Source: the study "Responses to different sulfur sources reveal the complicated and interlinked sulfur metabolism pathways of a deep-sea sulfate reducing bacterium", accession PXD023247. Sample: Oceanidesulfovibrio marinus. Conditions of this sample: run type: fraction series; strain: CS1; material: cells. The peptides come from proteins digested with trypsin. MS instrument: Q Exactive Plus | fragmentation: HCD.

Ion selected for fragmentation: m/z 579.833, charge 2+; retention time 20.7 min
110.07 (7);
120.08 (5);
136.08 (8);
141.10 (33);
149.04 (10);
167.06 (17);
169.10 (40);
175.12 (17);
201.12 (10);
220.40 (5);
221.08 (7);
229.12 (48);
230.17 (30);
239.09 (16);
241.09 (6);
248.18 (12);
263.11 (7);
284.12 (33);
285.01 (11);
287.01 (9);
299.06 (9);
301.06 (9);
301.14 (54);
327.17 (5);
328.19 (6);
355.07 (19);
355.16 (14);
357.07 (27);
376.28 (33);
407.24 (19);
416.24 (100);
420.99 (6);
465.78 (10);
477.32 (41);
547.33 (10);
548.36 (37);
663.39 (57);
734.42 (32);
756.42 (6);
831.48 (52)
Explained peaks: 376.28 y1 +K[TMT6plex] | 477.32 y2 +T | 548.36 y3 +A | 663.39 y4 +D | 734.42 y5 +A | 831.48 y6 +P | 416.24 y6^2 | 465.78 y7^2 +V | 229.12 b2 +ID | 328.19 b3 +V | 201.12 a2 | 141.10 int. PA-CO | 169.10 int. PA | 284.12 int. PAD | 355.16 int. PADA | 230.17 tag ion
What it could be:
* IDVPADATK[TMT6plex] [99%]
Molecular formula: C48[13C]4H88N11[15N]O17
Share of listed intensity explained: 66%
Organism: Oceanidesulfovibrio marinus